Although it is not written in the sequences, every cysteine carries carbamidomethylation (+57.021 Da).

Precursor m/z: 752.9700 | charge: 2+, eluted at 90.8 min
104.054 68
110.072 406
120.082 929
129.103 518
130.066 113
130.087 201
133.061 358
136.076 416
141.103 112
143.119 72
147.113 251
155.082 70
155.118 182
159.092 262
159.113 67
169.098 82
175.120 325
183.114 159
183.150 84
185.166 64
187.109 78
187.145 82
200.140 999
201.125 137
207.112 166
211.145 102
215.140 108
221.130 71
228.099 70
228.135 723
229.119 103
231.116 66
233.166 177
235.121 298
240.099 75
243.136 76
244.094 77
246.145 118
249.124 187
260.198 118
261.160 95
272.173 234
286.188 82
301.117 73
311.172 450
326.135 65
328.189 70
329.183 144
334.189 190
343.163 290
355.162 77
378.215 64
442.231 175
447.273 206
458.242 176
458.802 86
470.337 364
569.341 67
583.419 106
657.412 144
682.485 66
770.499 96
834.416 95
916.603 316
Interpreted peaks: 147.11 = y1; 260.20 = y2; 470.34 = y4; 583.42 = y5; 682.49 = y6; 916.60 = y8; 458.80 = y8^2; 228.14 = b2; 329.18 = b3; 129.10 = y1-H2O; 130.09 = y1-NH3; 311.17 = b3-H2O; 458.24 = b4-H2O; 200.14 = a2; 183.15 = int IP-CO; 187.15 = int IT-CO; 211.15 = int IP; 215.14 = int IT; 221.13 = int TF-CO; 231.12 = int TF-H2O; 233.17 = int FI-CO; 235.12 = int PH; 249.12 = int TF; 261.16 = int FI; 334.19 = int PHV; 447.27 = int IPHV; 657.41 = int PHVLPL; 110.07 = Imm-H; 120.08 = Imm-F
Rank 1: NITFIPHVLPLLK
Certainty: 99%
Competing matches: n/a
Elemental formula: C74H121N17O16
Cleavages seen: 8 of 12
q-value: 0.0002
Taxon: Kuenenia stuttgartiensis
Neutral mass: 1503.925 Da
Order not shown by the fragments: N1-I2, F4-I5, P6-H7, P10-L11

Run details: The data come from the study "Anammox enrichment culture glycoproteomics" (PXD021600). The study covers Candidatus Kuenenia stuttgartensis and Candidatus Brocadia sapporoensis. Recorded for this sample: material: enrichment culture biomass. The proteins had been digested by trypsin. Mass spectrometer: Q Exactive. Fragmentation method: HCD.